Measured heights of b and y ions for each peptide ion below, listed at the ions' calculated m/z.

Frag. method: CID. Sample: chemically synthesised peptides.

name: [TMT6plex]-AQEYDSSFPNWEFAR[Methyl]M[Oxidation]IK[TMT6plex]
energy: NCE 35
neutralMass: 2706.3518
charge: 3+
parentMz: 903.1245
301.207 Th, 80 [b1]
376.276 Th, 160 [y1]
403.760 Th, 10 [y4++]
429.266 Th, 110 [b2]
489.360 Th, 100 [y2]
512.812 Th, 90 [y6++]
558.308 Th, 210 [b3]
577.334 Th, 20 [y7++]
636.395 Th, 70 [y3]
670.373 Th, 60 [y8++]
721.372 Th, 90 [b4]
727.395 Th, 70 [y9++]
775.921 Th, 190 [y10++]
806.512 Th, 30 [y4]
836.399 Th, 1000 [b5]
849.455 Th, 230 [y11++]
877.549 Th, 80 [y5]
923.431 Th, 90 [b6]
936.487 Th, 710 [y13++]
994.001 Th, 140 [y14++]
1010.463 Th, 110 [b7]
1024.617 Th, 70 [y6]
1036.489 Th, 70 [b15++]
1075.533 Th, 200 [y15++]
1110.007 Th, 40 [b16++]
1140.054 Th, 170 [y16++]
1153.660 Th, 50 [y7]
1157.531 Th, 360 [b8]
1166.549 Th, 120 [b17++]
1204.083 Th, 40 [y17++]
1254.584 Th, 10 [b9]
1368.627 Th, 60 [b10]
1453.782 Th, 10 [y9]
1550.835 Th, 30 [y10]
1554.706 Th, 20 [b11]
1683.749 Th, 50 [b12]
$$$$

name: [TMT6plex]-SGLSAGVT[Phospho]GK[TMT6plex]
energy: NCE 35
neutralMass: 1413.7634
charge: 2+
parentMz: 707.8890
317.202 Th, 30 [b1]
374.224 Th, 30 [b2]
376.276 Th, 90 [y1]
433.297 Th, 1000 [y2]
487.308 Th, 140 [b3]
574.340 Th, 120 [b4]
614.311 Th, 100 [y3]
645.377 Th, 200 [b5]
702.398 Th, 10 [b6]
770.401 Th, 100 [y5]
801.467 Th, 140 [b7]
841.438 Th, 60 [y6]
928.470 Th, 60 [y7]
982.481 Th, 40 [b8]
1039.502 Th, 20 [b9]
1041.554 Th, 10 [y8]
1098.576 Th, 30 [y9]
$$$$

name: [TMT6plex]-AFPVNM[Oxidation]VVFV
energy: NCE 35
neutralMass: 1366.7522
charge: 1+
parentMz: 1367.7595
448.276 Th, 160 [b2]
545.328 Th, 30 [b3]
644.397 Th, 200 [b4]
758.440 Th, 240 [b5]
905.475 Th, 240 [b6]
920.491 Th, 160 [y8]
1004.544 Th, 550 [b7]
1067.559 Th, 150 [y9]
1103.612 Th, 1000 [b8]
1250.681 Th, 820 [b9]
$$$$